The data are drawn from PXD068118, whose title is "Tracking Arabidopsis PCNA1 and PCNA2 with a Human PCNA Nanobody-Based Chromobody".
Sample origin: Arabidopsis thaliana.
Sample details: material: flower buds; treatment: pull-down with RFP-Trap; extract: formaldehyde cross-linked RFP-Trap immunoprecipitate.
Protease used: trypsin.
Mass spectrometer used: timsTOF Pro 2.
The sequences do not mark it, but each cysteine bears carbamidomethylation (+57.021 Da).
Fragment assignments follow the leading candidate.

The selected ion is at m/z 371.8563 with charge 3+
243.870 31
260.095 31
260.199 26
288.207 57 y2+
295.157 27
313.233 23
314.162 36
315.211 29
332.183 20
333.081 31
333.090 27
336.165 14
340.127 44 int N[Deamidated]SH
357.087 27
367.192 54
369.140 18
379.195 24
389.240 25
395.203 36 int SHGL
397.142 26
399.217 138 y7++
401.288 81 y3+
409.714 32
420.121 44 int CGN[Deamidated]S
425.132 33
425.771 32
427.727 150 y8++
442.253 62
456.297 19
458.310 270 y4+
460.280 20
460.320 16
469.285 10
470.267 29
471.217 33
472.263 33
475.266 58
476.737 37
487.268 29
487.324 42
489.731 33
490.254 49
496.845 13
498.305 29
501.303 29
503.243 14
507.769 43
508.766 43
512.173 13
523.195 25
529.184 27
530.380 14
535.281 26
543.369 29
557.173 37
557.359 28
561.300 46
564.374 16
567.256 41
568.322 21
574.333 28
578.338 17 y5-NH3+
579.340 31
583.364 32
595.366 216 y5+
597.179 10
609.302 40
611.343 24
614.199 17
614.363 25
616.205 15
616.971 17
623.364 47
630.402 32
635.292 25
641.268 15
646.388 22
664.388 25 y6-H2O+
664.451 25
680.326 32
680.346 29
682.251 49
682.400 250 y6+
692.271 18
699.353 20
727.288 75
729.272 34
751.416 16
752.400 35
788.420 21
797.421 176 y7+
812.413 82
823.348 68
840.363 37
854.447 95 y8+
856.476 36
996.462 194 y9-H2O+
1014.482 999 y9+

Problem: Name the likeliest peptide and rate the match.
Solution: VCGN[Deamidated]SHGLIR 0.99

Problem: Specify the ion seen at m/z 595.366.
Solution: Ion y5+ is the peak at m/z 595.366: the last 5 residues (HGLIR), charge 1+.

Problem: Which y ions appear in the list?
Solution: y2, y3, y4, y5, y6, y7, y8 and y9.

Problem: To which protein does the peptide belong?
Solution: Small ribosomal subunit protein uS14z/uS14y/uS14x (RPS29A, Q680P8), residues 23 to 32 (shared; other genes: 5).